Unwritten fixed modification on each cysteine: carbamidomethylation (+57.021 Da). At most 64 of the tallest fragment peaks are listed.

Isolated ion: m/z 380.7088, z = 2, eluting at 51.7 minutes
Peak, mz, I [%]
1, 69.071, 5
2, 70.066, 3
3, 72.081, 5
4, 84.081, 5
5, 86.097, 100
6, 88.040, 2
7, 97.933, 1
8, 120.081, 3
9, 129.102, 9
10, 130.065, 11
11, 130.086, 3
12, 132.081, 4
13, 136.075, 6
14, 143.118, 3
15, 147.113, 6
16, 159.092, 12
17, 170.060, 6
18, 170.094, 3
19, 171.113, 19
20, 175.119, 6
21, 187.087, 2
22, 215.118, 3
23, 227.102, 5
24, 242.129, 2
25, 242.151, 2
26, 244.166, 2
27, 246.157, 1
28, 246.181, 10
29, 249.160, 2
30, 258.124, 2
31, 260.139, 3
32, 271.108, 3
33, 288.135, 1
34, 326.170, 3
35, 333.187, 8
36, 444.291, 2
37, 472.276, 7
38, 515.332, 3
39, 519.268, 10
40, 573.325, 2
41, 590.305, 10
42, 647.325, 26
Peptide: IGAWSAR 99%
Mods: none
Formula: C34H53N11O9
Precursor mass error: +0.4 ppm
Intensity explained: 63%
Cleavages seen: 6 of 6
Measured neutral mass: 759.403 Da
Peak labels:
* 86.10 = imm. L/I
* 143.12 = a_2
* 159.09 = imm. W
* 171.11 = b_2
* 175.12 = y_1
* 242.15 = b_3
* 246.16 = y_2
* 258.12 = AW internal
* 260.14 = y_4²⁺
* 333.19 = y_3
* 519.27 = y_4
* 590.31 = y_5
* 647.33 = y_6

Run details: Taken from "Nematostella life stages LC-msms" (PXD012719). The sample was obtained from Nematostella vectensis. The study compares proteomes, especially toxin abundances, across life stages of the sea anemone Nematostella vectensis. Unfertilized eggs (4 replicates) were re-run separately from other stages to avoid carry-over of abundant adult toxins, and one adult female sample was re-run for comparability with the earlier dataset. enzyme=trypsin. Acquired on Q Exactive with HCD.